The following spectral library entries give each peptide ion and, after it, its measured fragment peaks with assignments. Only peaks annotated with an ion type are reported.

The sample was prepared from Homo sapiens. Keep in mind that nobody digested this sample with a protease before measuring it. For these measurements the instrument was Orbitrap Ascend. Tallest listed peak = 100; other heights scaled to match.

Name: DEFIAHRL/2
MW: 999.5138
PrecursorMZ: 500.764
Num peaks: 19
110.0714 6 imm H
120.0808 37 imm F
132.1019 7 y1
209.1033 4 AH internal
217.0820 47 a2
233.1650 19 FI-CO internal
245.0771 50 b2
248.6536 3 y4 2+
261.1605 6 FI internal
288.2034 9 y2
305.1949 6 y5 2+
392.1454 29 b3
425.2622 30 y3
434.2451 4 y7-H2O 2+
496.2996 100 y4
609.3839 73 y5
756.4507 99 y6
885.4951 6 y7
1000.5220 48 prec
Conf.: confident

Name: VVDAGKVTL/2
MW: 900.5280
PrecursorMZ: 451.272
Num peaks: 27
132.1019 4 y1
159.0766 2 DA-CO internal
171.1493 100 a2
186.1238 29 GK internal
187.0716 2 DA internal
199.1442 22 b2
201.1241 2 VT internal
215.1029 3 VD internal
233.1493 4 y2
257.1606 6 AGK internal
285.1920 3 GKV internal
286.1399 2 VDA internal
314.1712 8 b3
356.2294 11 AGKV internal
372.1876 28 DAGK internal
386.2393 3 GKVT internal
460.3134 4 y4
499.3252 2 y5-H2O
517.3354 17 y5
552.3160 2 b6-H2O
570.3230 12 b6
588.3723 17 y6
669.3903 3 b7
685.3892 8 y7-H2O
703.3989 86 y7
770.4384 2 b8
802.4665 15 y8
Conf.: confident

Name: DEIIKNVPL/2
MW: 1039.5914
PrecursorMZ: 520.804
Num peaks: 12
132.1020 12 y1
217.0819 42 a2
229.1548 100 y2
245.0773 38 b2
342.2121 11 KNV internal
358.1615 27 b3
455.2993 11 IKNV internal
471.2429 13 b4
683.4469 15 y6
713.3853 13 b6
796.5253 12 y7
812.4484 60 b7
Conf.: confident

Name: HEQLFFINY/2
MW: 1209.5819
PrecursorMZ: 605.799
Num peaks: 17
110.0713 7 imm H
120.0808 40 imm F
136.0759 39 imm Y
182.0816 18 y1
228.1346 6 IN internal
267.1098 6 b2
279.0982 14 y2-NH3
296.1239 22 y2
377.1570 6 b3-H2O
395.1674 6 b3
508.2519 20 b4
627.3253 7 a5
655.3193 48 b5
774.3990 16 a6
802.3909 100 b6
915.4724 40 b7
1029.5212 7 b8
Conf.: confident